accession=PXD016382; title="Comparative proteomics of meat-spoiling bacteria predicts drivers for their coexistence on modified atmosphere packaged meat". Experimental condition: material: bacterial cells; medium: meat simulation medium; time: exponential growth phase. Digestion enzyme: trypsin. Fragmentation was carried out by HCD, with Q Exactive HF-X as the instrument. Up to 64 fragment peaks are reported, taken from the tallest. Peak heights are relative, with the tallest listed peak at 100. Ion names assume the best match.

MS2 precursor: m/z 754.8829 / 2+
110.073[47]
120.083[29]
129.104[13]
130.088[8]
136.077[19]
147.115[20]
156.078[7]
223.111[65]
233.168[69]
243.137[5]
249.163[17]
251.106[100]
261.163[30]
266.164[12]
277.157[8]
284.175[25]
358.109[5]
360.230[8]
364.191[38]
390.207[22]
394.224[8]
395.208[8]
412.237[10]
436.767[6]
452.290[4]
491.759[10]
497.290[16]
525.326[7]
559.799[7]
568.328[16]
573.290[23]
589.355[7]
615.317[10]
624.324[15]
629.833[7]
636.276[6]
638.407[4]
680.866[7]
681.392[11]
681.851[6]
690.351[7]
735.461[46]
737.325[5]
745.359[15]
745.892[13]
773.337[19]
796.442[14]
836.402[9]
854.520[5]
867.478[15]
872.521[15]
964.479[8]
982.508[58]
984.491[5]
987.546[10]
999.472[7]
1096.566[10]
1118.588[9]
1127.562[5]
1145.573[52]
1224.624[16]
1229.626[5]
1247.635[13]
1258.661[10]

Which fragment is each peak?
147.115 [y1], 360.230 [y3], 497.290 [y4], 568.328 [y5], 796.442 [y7], 867.478 [y8], 982.508 [y9], 491.759 [y9^2], 1145.573 [y10], 573.290 [y10^2], 1258.661 [y11], 629.833 [y11^2], 251.106 [b2], 364.191 [b3], 129.104 [y1-H2O], 130.088 [y1-NH3], 390.207 [y7-NH3^2], 1127.562 [y10-H2O], 223.111 [a2], 249.163 [int YI-CO], 277.157 [int YI], 110.073 [immonium H], 136.077 [immonium Y]

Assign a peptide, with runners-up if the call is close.
1) SYIYN[+0.9840]ADIAHNVK, 99%

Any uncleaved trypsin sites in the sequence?
None present.

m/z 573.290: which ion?
Peak at m/z 573.290, assigned y10^2: the last 10 residues (YNADIAHNVK), charge 2+.

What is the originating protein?
Class I SAM-dependent methyltransferase (C122C_1184, A0A9Q3XVE5, Leuconostoc gasicomitatum), residues 386 to 398.

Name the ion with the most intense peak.
Ion b2 is the peak at m/z 251.106: the first 2 residues (SY), charge 1+.